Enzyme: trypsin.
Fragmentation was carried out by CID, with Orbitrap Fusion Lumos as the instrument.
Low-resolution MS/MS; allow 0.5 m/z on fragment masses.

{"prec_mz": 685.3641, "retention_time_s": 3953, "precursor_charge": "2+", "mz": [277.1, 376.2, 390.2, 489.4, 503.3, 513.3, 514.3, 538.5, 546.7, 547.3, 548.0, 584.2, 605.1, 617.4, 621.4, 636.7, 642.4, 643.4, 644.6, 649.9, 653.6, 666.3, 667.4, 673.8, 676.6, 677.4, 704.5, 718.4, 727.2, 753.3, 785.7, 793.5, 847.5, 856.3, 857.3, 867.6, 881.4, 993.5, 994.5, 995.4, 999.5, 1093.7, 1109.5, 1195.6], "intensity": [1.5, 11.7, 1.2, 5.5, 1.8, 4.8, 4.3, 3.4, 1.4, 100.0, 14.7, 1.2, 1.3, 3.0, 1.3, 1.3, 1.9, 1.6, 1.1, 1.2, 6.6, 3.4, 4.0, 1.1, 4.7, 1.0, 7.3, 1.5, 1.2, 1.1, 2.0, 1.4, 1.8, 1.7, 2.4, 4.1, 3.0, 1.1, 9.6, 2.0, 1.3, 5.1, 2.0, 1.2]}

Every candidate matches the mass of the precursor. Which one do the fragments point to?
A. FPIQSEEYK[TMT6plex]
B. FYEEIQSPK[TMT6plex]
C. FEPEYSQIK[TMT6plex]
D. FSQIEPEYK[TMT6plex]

Candidate C. Per candidate, the matched b and y ions number 2 for A, 2 for B, 13 for C and 3 for D.

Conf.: 99%
Identified fragments: y1 = 376.2 | y2 = 489.4 | y3 = 617.4 | y4 = 704.5 | y5 = 867.6 | y7 = 1093.7 | y7++ = 547.3 | b4 = 503.3 | b5 = 666.3 | b6 = 753.3 | b7 = 881.4 | b8 = 994.5 | y7-H2O++ = 538.5 | parent-H2O++ = 676.6 | b8 isotope = 995.4